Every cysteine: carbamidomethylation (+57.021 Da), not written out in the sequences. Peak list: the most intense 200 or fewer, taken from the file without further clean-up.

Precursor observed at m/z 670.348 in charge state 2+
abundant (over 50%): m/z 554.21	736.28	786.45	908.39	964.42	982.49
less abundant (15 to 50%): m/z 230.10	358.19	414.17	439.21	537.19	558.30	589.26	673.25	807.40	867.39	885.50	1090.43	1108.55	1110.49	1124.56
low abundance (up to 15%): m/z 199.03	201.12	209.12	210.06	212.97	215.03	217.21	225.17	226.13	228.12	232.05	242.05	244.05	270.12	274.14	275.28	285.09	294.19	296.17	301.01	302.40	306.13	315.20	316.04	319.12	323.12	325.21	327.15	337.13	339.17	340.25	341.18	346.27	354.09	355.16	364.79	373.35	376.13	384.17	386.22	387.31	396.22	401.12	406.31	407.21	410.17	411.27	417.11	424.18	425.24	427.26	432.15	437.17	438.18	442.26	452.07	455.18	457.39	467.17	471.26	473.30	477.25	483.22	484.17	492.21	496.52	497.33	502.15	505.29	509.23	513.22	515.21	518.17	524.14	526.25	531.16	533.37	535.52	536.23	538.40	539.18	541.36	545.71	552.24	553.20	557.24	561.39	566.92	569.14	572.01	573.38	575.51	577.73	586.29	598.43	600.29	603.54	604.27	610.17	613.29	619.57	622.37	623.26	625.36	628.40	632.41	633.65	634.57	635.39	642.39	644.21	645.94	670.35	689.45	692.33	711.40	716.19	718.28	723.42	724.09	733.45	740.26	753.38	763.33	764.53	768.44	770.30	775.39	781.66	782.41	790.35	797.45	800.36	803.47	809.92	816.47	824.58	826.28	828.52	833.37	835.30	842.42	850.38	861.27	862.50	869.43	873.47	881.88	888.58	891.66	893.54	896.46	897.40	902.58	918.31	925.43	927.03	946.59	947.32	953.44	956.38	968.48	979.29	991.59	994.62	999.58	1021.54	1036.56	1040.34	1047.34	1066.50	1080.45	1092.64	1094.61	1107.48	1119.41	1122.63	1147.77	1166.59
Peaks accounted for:
* 230.10 = y2 +PN
* 358.19 = y3 +K
* 471.26 = y4 +I
* 558.30 = y5 +S
* 673.25 = y6 +D
* 786.45 = y7 +I
* 885.50 = y8 +V
* 212.97 = b2 +DP
* 455.18 = b4 +QN
* 554.21 = b5 +V
* 782.41 = b7 +ID
* 869.43 = b8 +S
* 982.49 = b9 +I
* 1110.49 = b10 +K
* 768.44 = y7-H2O
* 323.12 = b3-H2O
* 437.17 = b4-H2O
* 438.18 = b4-NH3
* 536.23 = b5-H2O
* 537.19 = b5-NH3
* 964.42 = b9-H2O
* 1092.64 = b10-H2O
* 526.25 = a5
* 341.18 = b3 or y3-NH3
Rank 1: DPQNVIDSIKPN
How sure: 99%
Calculated monoisotopic mass: 1338.6779 Da | Share of listed intensity explained: 36% | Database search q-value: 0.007 | Protein: plant cystathionine gamma-synthase (CGC20_15095, A0A3S7X9N0) | Position in protein: 148-159 | Measured neutral mass: 1338.681 Da | Cleavage: one end was not made by the enzyme | Order not fixed by the main ion series: D1-P2, Q3-N4, P11-N12

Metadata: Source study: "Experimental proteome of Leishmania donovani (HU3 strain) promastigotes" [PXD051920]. The sample was obtained from Leishmania donovani. Deep proteome profiling of Leishmania donovani HU3 promastigotes used for proteogenomic re-annotation of the genome, including new protein-coding genes, N-terminal extensions and post-translational modifications. A single cultured sample was digested by different procedures (S-Trap or in-gel, trypsin or chymotrypsin) and analysed by LC-MS/MS; there are no experimental groups. Experimental condition: strain: HU3; material: promastigote cells; time: mid-logarithmic growth phase; medium: RPMI with 10% fetal bovine serum and hemin. The digesting enzyme was trypsin. Instrument = LTQ Orbitrap Velos. Fragment masses are of low resolution, good to about 0.5 m/z.